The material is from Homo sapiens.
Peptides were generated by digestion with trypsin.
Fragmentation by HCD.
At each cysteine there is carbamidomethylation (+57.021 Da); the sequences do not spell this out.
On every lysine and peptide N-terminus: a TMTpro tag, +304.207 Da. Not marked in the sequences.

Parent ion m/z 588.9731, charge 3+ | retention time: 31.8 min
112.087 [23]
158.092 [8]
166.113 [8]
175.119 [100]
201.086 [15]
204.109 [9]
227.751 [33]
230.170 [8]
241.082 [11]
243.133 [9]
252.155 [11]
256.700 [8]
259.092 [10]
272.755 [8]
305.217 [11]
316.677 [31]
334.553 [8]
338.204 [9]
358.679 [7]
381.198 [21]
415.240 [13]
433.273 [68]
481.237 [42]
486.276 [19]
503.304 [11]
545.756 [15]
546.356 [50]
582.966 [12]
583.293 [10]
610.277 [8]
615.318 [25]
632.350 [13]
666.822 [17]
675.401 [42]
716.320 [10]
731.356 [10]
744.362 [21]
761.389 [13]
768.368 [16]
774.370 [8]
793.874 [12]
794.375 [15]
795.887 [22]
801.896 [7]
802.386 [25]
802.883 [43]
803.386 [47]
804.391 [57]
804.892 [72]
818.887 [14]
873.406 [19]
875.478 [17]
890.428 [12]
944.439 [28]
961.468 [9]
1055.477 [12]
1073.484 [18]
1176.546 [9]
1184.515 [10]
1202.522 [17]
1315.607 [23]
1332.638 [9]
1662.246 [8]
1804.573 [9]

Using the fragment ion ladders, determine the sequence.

For the precursor at m/z 588.9731 in charge state 3+, the neutral mass is 1763.897 Da.

y-ion series, C-terminus onward, starting at 19.018 (water plus a proton):
y ion 503.304: +484.286 = a stretch of undetermined residues
y ion 632.350: +129.046 = E
y ion 761.389: +129.039 = E
y ion 890.428: +129.039 = E
y ion 961.468: +71.040 = A
y ion 1332.638: +371.170 = a stretch of undetermined residues
Spacing between the final y ion and MH+: 432.27 = Q with the terminal +304.21

b ions: N-terminus first, starting mass one proton (1.007):
b1 433.273: +432.266 = Q with the terminal +304.21
b2 546.356: +113.083 = L/I
b3 675.401: +129.045 = E
b5 875.478: +200.077 = perhaps A + E (order unknown)

From b 675.401, y 961.468 and the neutral mass: 129.04 = E

Reading, N- to C-terminus: QLEEAEEE(484.286 Da) (unresolved stretches are given as masses). L stands for leucine or isoleucine, which have the same mass.

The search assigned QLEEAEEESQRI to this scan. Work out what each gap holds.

The gap of 484.286 is SQRI, calculated 484.276.
Whole peptide: calculated 1763.886 Da, measured 1763.897.

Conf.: 0.90
Annotated peaks: y4 (503.30) | y4++ (252.16) | y5 +E (632.35) | y5++ (316.68) | y6 +E (761.39) | y6++ (381.20) | y7 +E (890.43) | y8 +A (961.47) | y8++ (481.24) | y9++ +E (545.76) | y10++ +E (610.28) | y11 +L (1332.64) | y11++ (666.82) | b1 +Q (433.27) | b2 +L (546.36) | b3 +E (675.40) | b5 +EA (875.48) | y4-NH3 (486.28) | y5-NH3 (615.32) | y6-NH3 (744.36) | y7-NH3 (873.41) | y8-NH3 (944.44) | y9-NH3 (1073.48) | y10-NH3 (1202.52) | y11-NH3 (1315.61) | precursor-H2O+++ (582.97) | precursor-NH3+++ (583.29) | int. EE-H2O (241.08) | int. EE (259.09) | imm. R-NH3 (112.09) | cleaved tag (305.22)